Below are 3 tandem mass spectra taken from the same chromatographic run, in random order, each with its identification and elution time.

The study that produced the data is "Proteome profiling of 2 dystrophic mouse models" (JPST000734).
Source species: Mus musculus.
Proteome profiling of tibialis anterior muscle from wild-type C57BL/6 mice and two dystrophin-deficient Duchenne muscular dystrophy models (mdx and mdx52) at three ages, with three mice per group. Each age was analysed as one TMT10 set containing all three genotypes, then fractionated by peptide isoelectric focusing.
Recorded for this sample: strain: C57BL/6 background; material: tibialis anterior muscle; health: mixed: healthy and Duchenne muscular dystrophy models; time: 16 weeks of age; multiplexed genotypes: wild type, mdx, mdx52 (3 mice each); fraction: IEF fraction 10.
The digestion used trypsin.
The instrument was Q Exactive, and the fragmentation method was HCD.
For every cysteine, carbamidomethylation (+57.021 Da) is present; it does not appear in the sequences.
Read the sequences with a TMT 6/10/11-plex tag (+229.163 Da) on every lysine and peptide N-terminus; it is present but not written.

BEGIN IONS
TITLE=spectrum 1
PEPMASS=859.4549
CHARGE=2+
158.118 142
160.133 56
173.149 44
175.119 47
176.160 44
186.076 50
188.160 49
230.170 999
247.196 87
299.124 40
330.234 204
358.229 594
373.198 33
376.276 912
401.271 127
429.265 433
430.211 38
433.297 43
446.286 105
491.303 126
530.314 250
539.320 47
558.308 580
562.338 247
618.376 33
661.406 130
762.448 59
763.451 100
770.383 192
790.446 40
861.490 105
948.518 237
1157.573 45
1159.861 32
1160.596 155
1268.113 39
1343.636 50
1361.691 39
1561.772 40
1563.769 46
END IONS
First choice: QAEPDGTEVADK [almost certain]
Fragment matches: y1 376.276, y2 491.303, y3 562.338, y4 661.406, y5 790.446, y7 948.518, y9 1160.596, b1 358.229, b2 429.265, b3 558.308, b5 770.383, a1 330.234, a2 401.271, a3 530.314, whole tag 230.170
RT (min): 29.4

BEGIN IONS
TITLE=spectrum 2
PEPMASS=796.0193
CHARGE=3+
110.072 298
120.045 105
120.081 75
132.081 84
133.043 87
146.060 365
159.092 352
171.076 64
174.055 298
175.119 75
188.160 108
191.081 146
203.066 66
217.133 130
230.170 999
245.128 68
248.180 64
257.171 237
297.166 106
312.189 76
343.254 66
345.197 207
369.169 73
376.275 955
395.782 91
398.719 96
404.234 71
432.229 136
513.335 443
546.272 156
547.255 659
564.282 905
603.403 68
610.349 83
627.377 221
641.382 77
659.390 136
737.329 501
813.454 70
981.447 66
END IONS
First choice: DSDW(+3.99)PFCSDDDWNHK [highly likely]
Fragment matches: y1 376.275, y2 513.335, y2^2+ 257.171, y3 627.377, y4 813.454, b1 345.197, b2 432.229, b3 547.255, b4 737.329, b6 981.447, y3-17 610.349, y4-17^2+ 398.719, a2 404.234, int(SD) 203.066, int(PF-28) 217.133, int(PF) 245.128, H immonium 110.072, F immonium 120.081, C(cam) immonium 133.043, W immonium 159.092, whole tag 230.170
RT (min): 49.1

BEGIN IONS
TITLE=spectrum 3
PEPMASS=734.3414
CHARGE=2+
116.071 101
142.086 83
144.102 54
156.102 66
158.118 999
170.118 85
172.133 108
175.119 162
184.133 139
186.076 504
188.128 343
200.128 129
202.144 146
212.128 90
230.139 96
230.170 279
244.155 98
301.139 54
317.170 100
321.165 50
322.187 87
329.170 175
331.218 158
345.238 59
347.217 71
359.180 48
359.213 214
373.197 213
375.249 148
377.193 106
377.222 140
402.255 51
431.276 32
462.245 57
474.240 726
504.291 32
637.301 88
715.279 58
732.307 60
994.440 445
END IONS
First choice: EN(+0.98)YVGPNCER [almost certain]
Fragment matches: y1 175.119, y6 732.307, y8 994.440, b1 359.213, b2 474.240, b3 637.301, y6-17 715.279, a1 331.218, whole tag 230.170
RT (min): 25.6